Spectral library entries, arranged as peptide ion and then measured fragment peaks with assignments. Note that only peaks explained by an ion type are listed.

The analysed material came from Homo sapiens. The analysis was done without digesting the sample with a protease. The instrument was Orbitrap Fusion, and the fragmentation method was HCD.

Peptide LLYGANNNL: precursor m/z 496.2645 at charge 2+
86.0962:100% = imm L/I,87.0550:14% = imm N,101.0706:4% = int(GA-CO),129.0657:2% = int(GA),132.1017:24% = y(1)+,136.0754:18% = imm Y,199.1803:30% = a(2)+,221.0920:4% = int(YG),227.1752:20% = b(2)+,228.1340:2% = y(2)-H2O+
229.0925:2% = int(NN),229.1182:3% = y(2)-NH3+,243.1088:3% = int(GAN),246.1446:3% = y(2)+,292.1290:3% = int(YGA),390.2393:3% = b(3)+,474.2298:3% = y(4)+,487.7523:6% = parent-NH3++,490.3035:3% = a(5)+,518.2974:8% = b(5)+
602.2886:3% = y(6)+,632.3406:2% = b(6)+,746.3873:2% = b(7)+,748.3262:7% = y(7)-NH3+,765.3546:10% = y(7)+,843.3969:4% = b(8)-NH3+,860.4237:9% = b(8)+,861.4135:21% = y(8)-NH3+
Confidence in the match: 0.99

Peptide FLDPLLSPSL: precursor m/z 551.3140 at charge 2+
86.0963:42% = imm L/I,120.0806:36% = imm F,132.1017:15% = y(1)+,157.0970:15% = int(SP-CO),167.0813:2% = int(SP-H2O),183.1491:17% = int(PL-CO),185.0920:25% = int(SP),201.1233:10% = y(2)-H2O+,211.1441:23% = int(PL),213.0869:4% = int(DP)
219.1339:16% = y(2)+,229.1181:2% = int(LD),233.1648:21% = a(2)+,254.1137:3% = int(SPS-H2O),261.1597:9% = b(2)+,272.1241:5% = int(SPS),298.1762:6% = y(3)-H2O+,314.2074:2% = int(LLS),316.1867:44% = y(3)+,324.2281:11% = int(PLL)
326.1710:9% = int(LDP),376.1866:12% = b(3)+,385.2082:5% = y(4)-H2O+,403.2189:98% = y(4)+,411.2605:5% = int(PLLS),439.2552:5% = int(LDPL),473.2393:4% = b(4)+,516.3026:4% = y(5)+,542.3083:5% = parent-H2O++,558.3284:4% = a(5)+
586.3235:13% = b(5)+,671.4122:4% = a(6)+,699.4066:100% = b(6)+,726.4382:6% = y(7)+,768.4277:6% = b(7)-H2O+,786.4380:26% = b(7)+,823.4551:2% = y(8)-H2O+,841.4649:3% = y(8)+,952.5112:3% = b(9)-H2O+,970.5215:8% = b(9)+
Confidence in the match: 0.99

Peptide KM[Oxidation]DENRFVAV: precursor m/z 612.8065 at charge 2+
101.1069:5% = a(1)+,118.0858:10% = y(1)+,120.0803:9% = imm F,189.1230:14% = y(2)+,212.1391:17% = b(2)-CH4SO+,276.1371:4% = b(2)+,395.6790:8% = b(6)++,400.1938:5% = int(ENR),469.2143:12% = b(7)++,510.2359:5% = b(8)-NH3++
515.2206:7% = int(DENR),518.7478:32% = b(8)++,545.7526:5% = b(9)-NH3++,554.2660:26% = b(9)++,580.8068:100% = parent-CH4SO++,591.3610:5% = y(5)+,603.7996:4% = parent-H2O++,604.2939:30% = parent-NH3++,705.4037:24% = y(6)+,834.4465:35% = y(7)+
932.4465:5% = y(8)-NH3+,949.4733:71% = y(8)+,1032.5104:77% = y(9)-CH4SO+,1036.4886:7% = b(8)+,1078.5012:5% = y(9)-H2O+,1096.5090:46% = y(9)+
Confidence in the match: 0.99

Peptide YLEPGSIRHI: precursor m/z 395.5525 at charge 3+
86.0962:28% = imm L/I,102.0547:2% = imm E,110.0711:12% = imm H,112.0867:2% = imm R-NH3,127.0864:2% = int(PG-CO),132.1017:3% = y(1)+,136.0755:100% = imm Y,155.0814:3% = int(PG),215.1390:8% = int(LE-CO),242.1136:3% = int(PGS)
243.1339:4% = int(LE),249.1598:41% = a(2)+,269.1609:8% = y(2)+,277.1548:13% = b(2)+,341.7039:3% = y(6)++,381.2240:2% = y(7)-H2O++,389.8792:2% = parent-NH3+++,390.2300:49% = y(7)++,406.1979:2% = b(3)+,408.2352:2% = y(3)-NH3+
414.2462:5% = int(GSIR),425.2623:7% = y(3)+,445.7460:63% = y(8)-H2O++,454.7513:21% = y(8)++,511.2946:18% = y(9)++,527.2778:2% = b(9)++,538.3465:5% = y(4)+,625.3780:6% = y(5)+,648.3580:3% = int(PGSIRH),665.3746:2% = y(6)-NH3+
682.3995:26% = y(6)+,779.4515:20% = y(7)+
Confidence in the match: 0.99

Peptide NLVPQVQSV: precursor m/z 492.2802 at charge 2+
84.0440:17% = imm Q-NH3,86.0961:100% = imm L/I,87.0549:7% = a(1)+,101.0706:16% = imm Q,118.0859:44% = y(1)+,187.1073:11% = y(2)-H2O+,198.1233:7% = int(PQ-CO),200.1390:46% = a(2)+,205.1180:40% = y(2)+,226.1183:46% = int(PQ)
228.1339:43% = b(2)+,299.2075:8% = a(3)+,315.1663:10% = y(3)-H2O+,325.1868:19% = int(VPQ),327.2025:52% = b(3)+,333.1768:7% = y(3)+,453.2452:16% = int(PQVQ),552.3153:7% = b(5)+,639.3447:12% = y(6)-H2O+,651.3818:11% = b(6)+
657.3568:56% = y(6)+,756.4238:9% = y(7)+,779.4414:22% = b(7)+
Confidence in the match: 0.99

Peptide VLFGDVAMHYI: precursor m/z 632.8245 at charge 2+
110.0712:40% = imm H,120.0808:62% = imm F,132.1020:11% = y(1)+,136.0757:47% = imm Y,185.1650:83% = a(2)+,213.1601:65% = b(2)+,269.1071:13% = int(MH),273.1347:11% = int(HY-CO),295.1660:10% = y(2)+,301.1299:14% = int(HY)
320.1247:16% = int(FGD),340.1441:11% = int(AMH),432.2250:21% = y(3)+,526.7488:25% = y(9)++,563.2665:12% = y(4)+,733.3711:11% = y(6)+,848.3987:11% = y(7)+,905.4194:47% = y(8)+,1052.4883:100% = y(9)+
Confidence in the match: 0.99